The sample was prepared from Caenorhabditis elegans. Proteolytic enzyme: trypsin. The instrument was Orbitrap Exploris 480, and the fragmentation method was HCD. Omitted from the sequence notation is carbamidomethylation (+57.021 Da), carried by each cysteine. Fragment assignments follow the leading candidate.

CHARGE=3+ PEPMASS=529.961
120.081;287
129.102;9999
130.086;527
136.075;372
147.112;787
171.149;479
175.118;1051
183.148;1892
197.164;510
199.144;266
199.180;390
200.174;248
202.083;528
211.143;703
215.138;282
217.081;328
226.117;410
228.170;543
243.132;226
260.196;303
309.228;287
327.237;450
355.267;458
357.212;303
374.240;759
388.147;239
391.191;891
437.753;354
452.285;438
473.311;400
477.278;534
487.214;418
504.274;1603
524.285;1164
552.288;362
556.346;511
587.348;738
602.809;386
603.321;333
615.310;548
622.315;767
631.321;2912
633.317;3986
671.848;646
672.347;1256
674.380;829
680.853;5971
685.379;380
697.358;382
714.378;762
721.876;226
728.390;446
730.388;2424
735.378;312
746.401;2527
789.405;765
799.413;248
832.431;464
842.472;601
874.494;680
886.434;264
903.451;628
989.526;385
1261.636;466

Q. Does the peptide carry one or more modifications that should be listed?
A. No, none to report.

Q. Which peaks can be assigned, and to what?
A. 175.12 is y1 | 391.19 is y3 | 504.27 is y4 | 633.32 is y5 | 746.40 is y6 | 874.49 is y7 | 437.75 is y7++ | 989.53 is y8 | 552.29 is y9++ | 602.81 is y10++ | 1261.64 is y11 | 631.32 is y11++ | 680.85 is y12++ | 730.39 is y13++ | 228.17 is b2 | 327.24 is b3 | 714.38 is b7 | 842.47 is b8 | 615.31 is y5-H2O | 728.39 is y6-H2O | 622.32 is y11-H2O++ | 671.85 is y12-H2O++ | 672.35 is y12-NH3++ | 721.88 is y13-NH3++ | 211.14 is b2-NH3 | 309.23 is b3-H2O | 697.36 is b7-NH3 | 200.17 is a2 | 524.29 is p-NH3+++ | 171.15 is int VV-CO | 199.14 is int VV | 215.14 is int IE-CO | 217.08 is int SE | 243.13 is int IE | 357.21 is int DKI | 388.15 is int GTND

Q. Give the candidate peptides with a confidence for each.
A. KVVGTNDKIELSER (prob. 0.99)

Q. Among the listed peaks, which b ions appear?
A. b2, b3, b7 and b8.